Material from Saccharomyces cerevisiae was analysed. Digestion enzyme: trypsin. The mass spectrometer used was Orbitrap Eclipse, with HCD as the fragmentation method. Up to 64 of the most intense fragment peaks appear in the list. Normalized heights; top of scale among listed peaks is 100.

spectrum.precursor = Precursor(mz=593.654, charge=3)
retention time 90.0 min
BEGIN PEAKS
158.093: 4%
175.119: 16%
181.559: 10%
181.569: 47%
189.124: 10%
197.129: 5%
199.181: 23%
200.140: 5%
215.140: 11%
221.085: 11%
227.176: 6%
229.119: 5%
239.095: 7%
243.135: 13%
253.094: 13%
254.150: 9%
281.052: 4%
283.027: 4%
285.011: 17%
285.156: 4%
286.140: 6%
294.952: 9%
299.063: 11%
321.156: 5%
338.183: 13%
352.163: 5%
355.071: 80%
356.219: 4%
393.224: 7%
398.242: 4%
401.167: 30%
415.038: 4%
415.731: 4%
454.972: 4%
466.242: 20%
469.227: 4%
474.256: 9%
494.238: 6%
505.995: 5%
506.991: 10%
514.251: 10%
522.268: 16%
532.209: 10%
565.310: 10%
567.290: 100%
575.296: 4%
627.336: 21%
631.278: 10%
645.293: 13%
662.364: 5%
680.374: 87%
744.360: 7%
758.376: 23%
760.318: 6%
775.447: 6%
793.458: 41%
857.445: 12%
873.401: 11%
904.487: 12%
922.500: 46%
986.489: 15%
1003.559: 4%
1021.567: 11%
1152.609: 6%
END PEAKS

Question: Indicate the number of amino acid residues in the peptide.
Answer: It has 14 residues.

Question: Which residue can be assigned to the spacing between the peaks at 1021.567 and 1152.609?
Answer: The distance between the peaks is 131.042, which fits the residue mass of methionine (M), 131.040.

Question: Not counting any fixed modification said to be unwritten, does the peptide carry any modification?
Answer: Yes, acetylation on K5.

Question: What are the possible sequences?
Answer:
1. LIDDK[Acetyl]MVEILTQYR (99%)

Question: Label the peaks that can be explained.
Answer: 158.093 is y1-NH3 | 175.119 is y1 | 197.129 is internal LT-H2O | 199.181 is a2 | 215.140 is internal LT | 227.176 is b2 | 229.119 is internal ID | 243.135 is internal EI | 286.140 is internal DK[Acetyl] | 321.156 is y2-NH3 | 338.183 is y2 | 356.219 is internal EIL | 401.167 is internal DDK[Acetyl] | 466.242 is y3 | 514.251 is internal IDDK[Acetyl] | 532.209 is internal DDK[Acetyl]M | 567.290 is y4 | 627.336 is b5 | 662.364 is y5-H2O | 680.374 is y5 | 758.376 is b6 | 775.447 is y6-H2O | 793.458 is y6 | 857.445 is b7 | 904.487 is y7-H2O | 922.500 is y7 | 986.489 is b8 | 1003.559 is y8-H2O | 1021.567 is y8 | 1152.609 is y9

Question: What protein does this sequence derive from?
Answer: SED5-binding protein 3 (SFB3, P38810), residues 659 to 672.